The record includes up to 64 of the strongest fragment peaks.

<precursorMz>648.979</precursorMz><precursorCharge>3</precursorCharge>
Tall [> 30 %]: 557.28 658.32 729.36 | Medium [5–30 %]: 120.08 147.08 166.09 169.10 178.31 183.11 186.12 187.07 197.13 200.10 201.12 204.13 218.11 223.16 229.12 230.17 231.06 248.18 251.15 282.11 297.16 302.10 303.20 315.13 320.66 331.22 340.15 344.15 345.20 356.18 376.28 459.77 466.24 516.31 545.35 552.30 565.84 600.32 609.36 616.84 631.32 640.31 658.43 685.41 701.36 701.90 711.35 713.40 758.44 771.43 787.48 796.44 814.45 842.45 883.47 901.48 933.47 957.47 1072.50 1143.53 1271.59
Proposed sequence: (tmt)-DPDTAIDDAQVELDAQ - 0.99
Modified residues: a TMT 6/10/11-plex tag on the N-terminus | Chemical formula: C78[13C]4H130N19[15N]O34 | Protein's organism: Mus musculus | Measured neutral mass: 1943.915 Da | Order taken from the database: P2-D3, V11-D14
Annotation: y1 (147.08), y2-H2O (200.10), y2 (218.11), tag ion (230.17), internal DDA (302.10), y3-H2O (315.13), internal IDD (344.15), b1 (345.20), b3 (557.28), b4-H2O (640.31), b4 (658.32), a5 (701.36), b5-H2O (711.35), b5 (729.36), a6 (814.45), b6 (842.45), b7 (957.47), b8 (1072.50), b9 (1143.53), b10 (1271.59)

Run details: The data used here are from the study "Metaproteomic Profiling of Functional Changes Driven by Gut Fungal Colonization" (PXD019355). Source organism: Mus musculus. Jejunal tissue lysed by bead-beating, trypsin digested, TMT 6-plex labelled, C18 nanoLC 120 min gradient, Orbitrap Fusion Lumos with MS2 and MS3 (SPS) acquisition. Recorded for this sample: material: jejunal tissue. Proteins were proteolysed with trypsin. Spectra from Orbitrap Fusion Lumos, fragmentation method HCD.